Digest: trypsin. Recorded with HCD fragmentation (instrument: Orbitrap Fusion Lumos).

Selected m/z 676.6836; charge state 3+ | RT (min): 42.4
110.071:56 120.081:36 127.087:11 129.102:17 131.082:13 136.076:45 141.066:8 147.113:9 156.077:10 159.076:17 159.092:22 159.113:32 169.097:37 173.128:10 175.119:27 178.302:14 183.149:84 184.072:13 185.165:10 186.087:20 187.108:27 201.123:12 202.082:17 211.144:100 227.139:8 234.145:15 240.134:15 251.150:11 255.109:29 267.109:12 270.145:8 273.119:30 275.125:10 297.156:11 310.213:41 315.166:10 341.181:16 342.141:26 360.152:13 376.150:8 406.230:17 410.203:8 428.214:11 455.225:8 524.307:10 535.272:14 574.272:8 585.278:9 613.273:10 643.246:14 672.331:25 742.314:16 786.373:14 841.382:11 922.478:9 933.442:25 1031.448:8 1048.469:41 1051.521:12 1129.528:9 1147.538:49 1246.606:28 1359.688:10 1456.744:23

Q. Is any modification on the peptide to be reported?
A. No reportable modification.

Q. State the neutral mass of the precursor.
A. Multiplying (m/z − 1.00728) by 3 gives a neutral mass of 2027.029 Da.

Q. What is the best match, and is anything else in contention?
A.
* VSANSLPLVVDFNHETASK [near certain, 99%]

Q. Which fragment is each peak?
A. y1 (147.11), y2 (234.15), y4 (406.23), y5 (535.27), y6 (672.33), y7 (786.37), y8 (933.44), y9 (1048.47), y10 (1147.54), y10²⁺ (574.27), y11 (1246.61), y12 (1359.69), y13 (1456.74), b2 (187.11), y1-H2O (129.10), y9-NH3 (1031.45), y10-H2O (1129.53), b2-H2O (169.10), b3-H2O (240.13), a2 (159.11), int SAN-H2O (255.11), int SAN (273.12), int NSL-H2O (297.16), int PLV (310.21), int NSL (315.17), int SANS (360.15), int PLVVD (524.31), H immonium (110.07), F immonium (120.08)

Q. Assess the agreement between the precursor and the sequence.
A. Error in ppm: -1.7 (calculated m/z 676.6847).